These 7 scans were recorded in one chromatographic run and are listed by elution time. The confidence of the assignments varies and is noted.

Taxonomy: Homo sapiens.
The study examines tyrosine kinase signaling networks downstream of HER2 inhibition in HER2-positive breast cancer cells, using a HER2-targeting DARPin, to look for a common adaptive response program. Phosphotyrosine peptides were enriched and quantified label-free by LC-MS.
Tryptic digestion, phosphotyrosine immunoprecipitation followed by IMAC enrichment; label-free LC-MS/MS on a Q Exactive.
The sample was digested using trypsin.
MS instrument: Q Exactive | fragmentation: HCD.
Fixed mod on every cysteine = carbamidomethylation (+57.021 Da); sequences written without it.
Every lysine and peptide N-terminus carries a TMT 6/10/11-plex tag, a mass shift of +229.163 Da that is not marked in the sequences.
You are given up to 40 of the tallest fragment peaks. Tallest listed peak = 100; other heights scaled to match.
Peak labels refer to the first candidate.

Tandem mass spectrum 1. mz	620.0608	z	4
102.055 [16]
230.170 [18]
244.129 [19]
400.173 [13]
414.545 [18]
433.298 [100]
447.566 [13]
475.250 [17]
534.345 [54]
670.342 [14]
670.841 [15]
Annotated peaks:
433.298  y2
534.345  y3
670.342  b7++
102.055  immonium E
230.170  intact tag
670.841  b7++ isotope
ID: SKGHY(+79.97)EVTGSDDETGK, 45% / S(+79.97)KGHYEVTGSDDETGK, 10% / none of these, 45%

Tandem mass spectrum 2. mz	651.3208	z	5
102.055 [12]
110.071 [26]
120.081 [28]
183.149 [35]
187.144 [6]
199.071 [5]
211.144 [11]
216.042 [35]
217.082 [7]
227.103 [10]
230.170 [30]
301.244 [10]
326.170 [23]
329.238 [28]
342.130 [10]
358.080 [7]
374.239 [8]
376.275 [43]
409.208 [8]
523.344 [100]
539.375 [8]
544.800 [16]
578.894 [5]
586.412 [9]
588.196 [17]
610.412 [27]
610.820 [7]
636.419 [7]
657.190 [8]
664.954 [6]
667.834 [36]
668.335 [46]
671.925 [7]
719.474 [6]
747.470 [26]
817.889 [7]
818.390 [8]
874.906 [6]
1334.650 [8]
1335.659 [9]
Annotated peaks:
376.275  y1
523.344  y2
329.238  b1
539.375  b3
610.412  b4
747.470  b5
374.239  b5++
544.800  b8++
1334.650  b10
667.834  b10++
301.244  a1
719.474  a5
183.149  int(PL-CO)
199.071  int(DT-H2O)
211.144  int(PL)
217.082  int(DT)
227.103  int(PE)
326.170  int(PID)
342.130  int(PED)
358.080  int(NY(+79.97))
588.196  int(PEDMD)
657.190  int(PSDNY(+79.97))
102.055  immonium E
110.071  immonium H
120.081  immonium F
216.042  immonium Y(ph)
230.170  intact tag
668.335  b10++ isotope
1335.659  b10 isotope
ID: VPLAHPEDMDPSDNY(+79.97)AEPIDTIFK, 70% / VPLAHPEDMDPSDNYAEPIDT(+79.97)IFK, 15% / none of these, 15%
Protein's organism: Homo sapiens

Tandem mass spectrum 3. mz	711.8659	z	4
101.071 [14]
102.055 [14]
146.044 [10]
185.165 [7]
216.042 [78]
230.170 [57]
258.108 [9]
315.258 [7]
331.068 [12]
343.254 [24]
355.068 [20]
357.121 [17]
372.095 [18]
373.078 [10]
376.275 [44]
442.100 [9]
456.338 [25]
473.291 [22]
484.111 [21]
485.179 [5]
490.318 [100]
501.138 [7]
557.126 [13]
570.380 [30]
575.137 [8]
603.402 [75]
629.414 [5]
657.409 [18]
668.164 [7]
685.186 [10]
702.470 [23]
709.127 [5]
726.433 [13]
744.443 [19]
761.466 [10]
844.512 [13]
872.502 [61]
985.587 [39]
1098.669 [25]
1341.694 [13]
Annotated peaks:
376.275  y1
490.318  y2
603.402  y3
702.470  y4
343.254  b1
456.338  b2
570.380  b3
657.409  b4
744.443  b5
872.502  b6
985.587  b7
1098.669  b8
1341.694  b9
473.291  y2-NH3
726.433  b5-H2O
315.258  a1
629.414  a4
844.512  a6
258.108  int(QE)
331.068  int(Y(+79.97)S)
355.068  int(EY(+79.97)-H2O)
357.121  int(LY(+79.97))
372.095  int(Y(+79.97)Q)
373.078  int(EY(+79.97))
485.179  int(LY(+79.97)Q)
501.138  int(Y(+79.97)QE)
575.137  int(EY(+79.97)SD)
101.071  immonium Q
102.055  immonium E
216.042  immonium Y(ph)
230.170  intact tag
ID: LINSSQLLY(+79.97)QEY(+79.97)SDVVLNK, 65% / LINSSQLLY(+79.97)QEYS(+79.97)DVVLNK, 25% / LINSSQLLYQEY(+79.97)S(+79.97)DVVLNK, 10%
Protein's organism: Homo sapiens

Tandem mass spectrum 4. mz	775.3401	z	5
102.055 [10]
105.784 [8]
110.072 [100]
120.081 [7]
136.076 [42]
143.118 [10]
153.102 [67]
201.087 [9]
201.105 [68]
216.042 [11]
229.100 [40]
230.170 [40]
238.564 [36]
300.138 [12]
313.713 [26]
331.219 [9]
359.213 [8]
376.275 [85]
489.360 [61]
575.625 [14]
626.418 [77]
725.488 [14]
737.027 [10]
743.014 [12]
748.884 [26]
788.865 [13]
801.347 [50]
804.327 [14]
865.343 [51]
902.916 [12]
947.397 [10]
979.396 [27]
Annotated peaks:
376.275  y1
489.360  y2
626.418  y3
313.713  y3++
725.488  y4
359.213  b1
865.343  b5
804.327  b12++
801.347  b5-CH4SO
331.219  a1
201.087  int(AE)
201.105  int(PM-CO)
229.100  int(PM)
300.138  int(PMA)
102.055  immonium E
110.072  immonium H
136.076  immonium Y
216.042  immonium Y(ph)
230.170  intact tag
ID: EM(+15.99)EDDPAGHHNEYEGIPMAEEY(+79.97)DYVHLK, 40% / EM(+15.99)EDDPAGHHNEY(+79.97)EGIPMAEEYDYVHLK, 30% / EM(+15.99)EDDPAGHHNEYEGIPMAEEYDY(+79.97)VHLK, 20%
Protein's organism: Homo sapiens

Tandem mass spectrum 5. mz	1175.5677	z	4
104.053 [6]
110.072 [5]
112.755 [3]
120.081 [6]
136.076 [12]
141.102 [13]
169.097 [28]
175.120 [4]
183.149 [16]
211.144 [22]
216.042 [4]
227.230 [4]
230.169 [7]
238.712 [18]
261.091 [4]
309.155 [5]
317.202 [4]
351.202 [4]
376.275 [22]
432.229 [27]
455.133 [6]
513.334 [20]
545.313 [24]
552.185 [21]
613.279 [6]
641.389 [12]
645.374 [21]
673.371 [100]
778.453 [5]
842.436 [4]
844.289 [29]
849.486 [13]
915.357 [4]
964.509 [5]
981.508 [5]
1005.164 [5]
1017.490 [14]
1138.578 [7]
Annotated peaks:
376.275  y1
513.334  y2
641.389  y3
778.453  y4
849.486  y5
964.509  y6
317.202  b1
432.229  b2
545.313  b3
673.371  b4
645.374  a4
141.102  int(AP-CO)
169.097  int(AP)
183.149  int(PL-CO)
211.144  int(PL)
261.091  int(ME)
309.155  int(PPN)
844.289  int(PPNYY(+79.97)E)
104.053  immonium M
110.072  immonium H
120.081  immonium F
136.076  immonium Y
216.042  immonium Y(ph)
230.169  intact tag
ID: SDLQPPNYY(+79.97)EVMEFDPLAPAVTTEAIYEEIDAHQHK, 30% / SDLQPPNYYEVMEFDPLAPAVTTEAIY(+79.97)EEIDAHQHK, 25% / SDLQPPNY(+79.97)YEVMEFDPLAPAVTTEAIYEEIDAHQHK, 20% / SDLQPPNYYEVMEFDPLAPAVT(+79.97)TEAIYEEIDAHQHK, 5% / none of these, 20%
Protein's organism: Homo sapiens

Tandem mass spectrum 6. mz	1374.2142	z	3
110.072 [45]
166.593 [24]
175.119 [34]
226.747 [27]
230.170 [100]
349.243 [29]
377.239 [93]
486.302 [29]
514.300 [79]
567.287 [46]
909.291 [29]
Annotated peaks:
175.119  y1
567.287  y5
377.239  b1
514.300  b2
349.243  a1
486.302  a2
110.072  immonium H
230.170  intact tag
ID: FHPEPY(+79.97)GLEDDQRSMGYDDLDY(+79.97)GMMSDYGTAR, 15% / FHPEPYGLEDDQRSMGY(+79.97)DDLDY(+79.97)GMMSDYGTAR, 15% / FHPEPY(+79.97)GLEDDQRSMGY(+79.97)DDLDYGMMSDYGTAR, 10% / none of these, 60%

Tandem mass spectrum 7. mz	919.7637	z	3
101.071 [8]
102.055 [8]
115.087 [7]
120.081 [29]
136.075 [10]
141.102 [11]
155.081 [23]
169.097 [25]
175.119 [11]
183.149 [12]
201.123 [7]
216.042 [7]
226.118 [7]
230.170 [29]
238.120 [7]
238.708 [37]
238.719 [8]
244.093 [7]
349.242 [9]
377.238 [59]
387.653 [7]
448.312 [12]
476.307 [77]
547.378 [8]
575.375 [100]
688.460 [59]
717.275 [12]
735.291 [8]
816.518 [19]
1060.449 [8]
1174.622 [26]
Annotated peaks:
175.119  y1
377.238  b1
476.307  b2
575.375  b3
688.460  b4
816.518  b5
1174.622  b8
735.291  y5-H3PO4
1060.449  y8-H3PO4
349.242  a1
448.312  a2
547.378  a3
141.102  int(PA-CO)
155.081  int(GP)
169.097  int(PA)
226.118  int(GPA)
244.093  int(NE)
101.071  immonium Q
102.055  immonium E
120.081  immonium F
136.075  immonium Y
216.042  immonium Y(ph)
230.170  intact tag
ID: FVVIQNEDLGPASPLDS(+79.97)TFY(+79.97)R, 45% / FVVIQNEDLGPASPLDST(+79.97)FY(+79.97)R, 25% / FVVIQNEDLGPASPLDS(+79.97)T(+79.97)FYR, 15% / none of these, 15%
Protein's organism: Homo sapiens